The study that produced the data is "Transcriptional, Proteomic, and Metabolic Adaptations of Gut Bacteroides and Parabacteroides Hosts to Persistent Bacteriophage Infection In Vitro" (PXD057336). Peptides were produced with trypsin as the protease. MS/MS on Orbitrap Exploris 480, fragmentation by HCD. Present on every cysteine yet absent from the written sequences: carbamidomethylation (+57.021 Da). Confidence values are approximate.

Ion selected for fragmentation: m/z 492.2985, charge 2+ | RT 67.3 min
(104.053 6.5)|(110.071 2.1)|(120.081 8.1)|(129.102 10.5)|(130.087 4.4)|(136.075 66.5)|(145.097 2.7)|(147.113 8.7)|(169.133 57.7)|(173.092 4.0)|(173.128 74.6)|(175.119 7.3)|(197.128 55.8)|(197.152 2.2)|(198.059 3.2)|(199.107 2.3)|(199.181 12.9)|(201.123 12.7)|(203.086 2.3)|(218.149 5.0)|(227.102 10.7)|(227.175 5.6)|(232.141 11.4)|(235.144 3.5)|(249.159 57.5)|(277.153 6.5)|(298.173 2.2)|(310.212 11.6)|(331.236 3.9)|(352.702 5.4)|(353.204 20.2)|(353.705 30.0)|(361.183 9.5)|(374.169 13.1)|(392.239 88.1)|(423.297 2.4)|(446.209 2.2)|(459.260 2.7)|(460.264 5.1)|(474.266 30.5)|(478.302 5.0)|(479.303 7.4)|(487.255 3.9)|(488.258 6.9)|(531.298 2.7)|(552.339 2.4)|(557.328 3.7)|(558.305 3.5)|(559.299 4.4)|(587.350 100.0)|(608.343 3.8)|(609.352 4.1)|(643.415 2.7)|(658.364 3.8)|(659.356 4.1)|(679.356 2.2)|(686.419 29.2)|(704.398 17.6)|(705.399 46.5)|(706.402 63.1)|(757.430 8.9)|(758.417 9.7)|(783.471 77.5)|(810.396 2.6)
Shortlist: {"SIPVILEGR": 0.99}
Chemical formula: C44H78N12O13; Theoretical neutral mass: 982.5811 Da; Mass error: +1.3 ppm; Neutral mass: 982.582 Da
What each peak is: {"169.133": "internal-PV-CO", "173.128": "a2", "175.119": "y1", "197.128": "internal-PV", "199.181": "internal-IL-CO", "201.123": "b2", "227.175": "internal-IL", "232.141": "y2", "298.173": "b3", "310.212": "internal-IPV", "361.183": "y3", "392.239": "y7^2", "423.297": "internal-IPVI", "474.266": "y4", "552.339": "internal-PVILE", "587.350": "y5", "686.419": "y6", "783.471": "y7"}